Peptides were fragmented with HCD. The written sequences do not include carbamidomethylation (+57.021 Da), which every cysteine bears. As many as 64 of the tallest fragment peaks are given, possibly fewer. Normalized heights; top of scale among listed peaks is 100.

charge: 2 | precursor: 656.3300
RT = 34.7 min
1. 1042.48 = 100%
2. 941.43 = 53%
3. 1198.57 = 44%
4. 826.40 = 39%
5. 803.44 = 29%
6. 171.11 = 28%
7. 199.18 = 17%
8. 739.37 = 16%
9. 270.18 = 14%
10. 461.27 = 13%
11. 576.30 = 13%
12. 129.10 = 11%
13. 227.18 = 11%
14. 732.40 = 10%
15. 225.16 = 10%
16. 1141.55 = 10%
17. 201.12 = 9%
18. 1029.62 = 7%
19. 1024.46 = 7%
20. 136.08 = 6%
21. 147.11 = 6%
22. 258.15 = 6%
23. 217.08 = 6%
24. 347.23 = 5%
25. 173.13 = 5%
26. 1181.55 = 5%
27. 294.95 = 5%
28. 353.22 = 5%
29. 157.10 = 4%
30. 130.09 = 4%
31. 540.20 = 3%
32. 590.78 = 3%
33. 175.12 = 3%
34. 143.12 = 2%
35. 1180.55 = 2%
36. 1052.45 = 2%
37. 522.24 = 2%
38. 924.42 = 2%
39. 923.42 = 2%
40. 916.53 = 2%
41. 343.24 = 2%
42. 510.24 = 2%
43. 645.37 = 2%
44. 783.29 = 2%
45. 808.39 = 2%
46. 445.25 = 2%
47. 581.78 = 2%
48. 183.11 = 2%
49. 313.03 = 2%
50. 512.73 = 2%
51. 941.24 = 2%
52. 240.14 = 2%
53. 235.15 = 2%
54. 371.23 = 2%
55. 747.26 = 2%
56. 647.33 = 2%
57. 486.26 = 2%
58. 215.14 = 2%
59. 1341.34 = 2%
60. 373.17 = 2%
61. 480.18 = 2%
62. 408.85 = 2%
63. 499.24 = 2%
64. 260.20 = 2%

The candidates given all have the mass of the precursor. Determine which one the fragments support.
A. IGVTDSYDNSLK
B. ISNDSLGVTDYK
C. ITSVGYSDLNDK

Result: A, IGVTDSYDNSLK.

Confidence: very strong
Annotation:
y1-H2O: 129.10
y1-NH3: 130.09
immonium Y: 136.08
a2: 143.12
y1: 147.11
int. GV: 157.10
b2: 171.11
int. VT-CO: 173.13
int. VT-H2O: 183.11
int. VT: 201.12
int. TD: 217.08
int. GVT-H2O: 240.14
int. GVT: 258.15
y2: 260.20
b3: 270.18
a4: 343.24
y3: 347.23
b4-H2O: 353.22
b4: 371.23
int. GVTD: 373.17
y4: 461.27
int. SYDN: 480.18
b5: 486.26
y9-H2O++: 512.73
y5: 576.30
y11-H2O++: 590.78
p-H2O++: 647.33
y6: 739.37
y7-H2O: 808.39
y7: 826.40
y8-H2O: 923.42
y8-H2O M+1: 924.42
y8: 941.43
y9-H2O: 1024.46
y9: 1042.48
b10: 1052.45
y10: 1141.55
y11-H2O: 1180.55
y11: 1198.57